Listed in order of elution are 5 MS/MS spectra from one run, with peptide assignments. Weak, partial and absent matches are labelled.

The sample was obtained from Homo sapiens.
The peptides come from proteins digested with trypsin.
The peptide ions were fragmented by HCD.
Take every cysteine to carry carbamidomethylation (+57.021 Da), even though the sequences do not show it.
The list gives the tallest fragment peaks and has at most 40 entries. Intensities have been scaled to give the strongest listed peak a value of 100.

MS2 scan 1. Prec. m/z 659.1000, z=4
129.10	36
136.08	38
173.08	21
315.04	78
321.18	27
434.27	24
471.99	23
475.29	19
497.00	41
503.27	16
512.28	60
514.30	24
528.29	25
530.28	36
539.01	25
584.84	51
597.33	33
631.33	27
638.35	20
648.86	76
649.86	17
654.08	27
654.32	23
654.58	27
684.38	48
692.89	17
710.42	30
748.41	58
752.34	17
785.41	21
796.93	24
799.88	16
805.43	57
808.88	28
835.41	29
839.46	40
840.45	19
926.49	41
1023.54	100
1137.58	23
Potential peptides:
- (ac)-MREIKNELLQAQNPSELYLSSK (confidence 85%)
- anything else (confidence 15%)
Peak assignments: 129.10 y1-H2O, 136.08 Y immonium, 321.18 y3, 434.27 y4, 503.27 y9-H2O++, 512.28 y9++, 597.33 y5, 710.42 y6, 796.93 b13-H2O++, 839.46 y7, 926.49 y8, 1023.54 y9, 1137.58 y10

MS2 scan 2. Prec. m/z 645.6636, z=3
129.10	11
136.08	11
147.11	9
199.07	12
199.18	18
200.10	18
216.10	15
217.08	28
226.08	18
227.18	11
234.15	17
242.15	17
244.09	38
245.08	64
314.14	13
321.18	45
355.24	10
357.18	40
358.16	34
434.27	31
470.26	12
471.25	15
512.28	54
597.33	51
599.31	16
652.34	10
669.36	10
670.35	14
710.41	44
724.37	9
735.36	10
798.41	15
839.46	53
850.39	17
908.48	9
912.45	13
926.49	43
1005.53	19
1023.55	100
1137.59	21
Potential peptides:
- NELLQ(deam)AQNPSELYLSSK (confidence 55%)
- N(deam)ELLQAQNPSELYLSSK (confidence 40%)
The site of the modification is ambiguous.
Peak assignments (top candidate): 129.10 y1-H2O, 136.08 Y immonium, 147.11 y1, 199.07 internal SE-H2O, 199.18 internal LL-CO, 200.10 internal AQ, 216.10 a2, 217.08 internal SE, 226.08 b2-H2O, 227.18 internal LL, 234.15 y2, 244.09 b2, 314.14 internal PSE, 321.18 y3, 357.18 b3, 434.27 y4, 470.26 b4, 512.28 y9++, 597.33 y5, 599.31 b5, 652.34 b6-H2O, 670.35 b6, 710.41 y6, 798.41 b7, 839.46 y7, 908.48 y8-H2O, 912.45 b8, 926.49 y8, 1005.53 y9-H2O, 1023.55 y9, 1137.59 y10

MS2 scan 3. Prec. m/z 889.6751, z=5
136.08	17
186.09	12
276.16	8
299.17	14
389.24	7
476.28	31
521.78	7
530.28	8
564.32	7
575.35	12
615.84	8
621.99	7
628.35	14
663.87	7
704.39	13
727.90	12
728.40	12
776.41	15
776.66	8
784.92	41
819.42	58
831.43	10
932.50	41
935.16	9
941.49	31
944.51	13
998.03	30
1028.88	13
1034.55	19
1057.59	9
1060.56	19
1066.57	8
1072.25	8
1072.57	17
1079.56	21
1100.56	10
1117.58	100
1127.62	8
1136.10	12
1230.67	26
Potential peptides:
- MREIKNELLQAQNPSELYLSSKTELQGLIGQLDEVSLEK (confidence 99%)
Peak assignments: 136.08 Y immonium, 186.09 internal QG, 276.16 y2, 299.17 internal LQG, 389.24 y3, 476.28 y4, 521.78 y9-H2O++, 530.28 b4, 564.32 b9++, 575.35 y5, 615.84 y11++, 628.35 b10++, 663.87 b11++, 704.39 y6, 727.90 b12++, 728.40 b12++ iso1, 776.41 b13-NH3++, 784.92 b13++, 819.42 y7, 932.50 y8, 935.16 b24+++, 941.49 b16++, 998.03 b17++, 1034.55 b27+++, 1060.56 y9, 1072.25 b28+++, 1072.57 b28+++ iso1, 1079.56 b18++, 1100.56 y10-NH3, 1117.58 y10, 1136.10 b19++, 1230.67 y11

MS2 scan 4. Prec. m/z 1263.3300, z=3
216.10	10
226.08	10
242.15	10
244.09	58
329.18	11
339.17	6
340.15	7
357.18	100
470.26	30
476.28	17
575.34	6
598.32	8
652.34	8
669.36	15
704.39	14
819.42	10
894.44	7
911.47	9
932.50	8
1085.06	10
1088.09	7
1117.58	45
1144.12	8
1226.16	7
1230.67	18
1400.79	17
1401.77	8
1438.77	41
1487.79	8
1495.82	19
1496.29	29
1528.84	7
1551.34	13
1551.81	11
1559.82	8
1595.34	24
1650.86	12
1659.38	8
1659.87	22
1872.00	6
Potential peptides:
- NELLQAQNPSELYLSSKTELQGLIGQLDEVSLEK at M+1 (confidence 85%)
- anything else (confidence 15%)
Peak assignments: 216.10 a2, 226.08 b2-H2O, 242.15 internal LQ, 244.09 b2, 329.18 a3, 339.17 b3-H2O, 340.15 b3-NH3, 357.18 b3, 470.26 b4, 476.28 y4, 575.34 y5, 598.32 b5, 652.34 b6-NH3, 669.36 b6, 704.39 y6, 819.42 y7, 894.44 b8-NH3, 911.47 b8, 932.50 y8, 1117.58 y10, 1144.12 y21++, 1230.67 y11, 1400.79 y13, 1438.77 y26++, 1495.82 y27++, 1528.84 y14, 1551.34 y28-NH3++, 1559.82 y28++, 1595.34 y29++, 1650.86 y30-NH3++, 1659.38 y30++, 1659.87 y30++ iso1, 1872.00 y17

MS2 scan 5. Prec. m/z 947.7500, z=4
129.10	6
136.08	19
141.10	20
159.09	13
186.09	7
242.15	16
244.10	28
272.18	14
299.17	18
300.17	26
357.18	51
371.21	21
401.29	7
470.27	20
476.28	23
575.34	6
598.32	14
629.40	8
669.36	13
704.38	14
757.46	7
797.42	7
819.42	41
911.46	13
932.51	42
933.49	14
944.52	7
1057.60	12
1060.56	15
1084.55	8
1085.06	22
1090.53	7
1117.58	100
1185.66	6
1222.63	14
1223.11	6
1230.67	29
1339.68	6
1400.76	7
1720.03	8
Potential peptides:
- NELLQAQNPSELYLSSKTELQGLIGQLDEVSLEK at M+1 (confidence 85%)
- NELLQAQNPSELYLSSKTELQ(deam)GLIGQLDEVSLEK (confidence 5%)
Peak assignments (top candidate): 129.10 y1-H2O, 136.08 Y immonium, 186.09 internal QG, 242.15 internal LQ, 244.10 b2, 299.17 internal LQG, 357.18 b3, 470.27 b4, 476.28 y4, 575.34 y5, 598.32 b5, 669.36 b6, 704.38 y6, 797.42 b7, 819.42 y7, 911.46 b8, 932.51 y8, 1060.56 y9, 1117.58 y10, 1222.63 b22++, 1230.67 y11, 1400.76 y13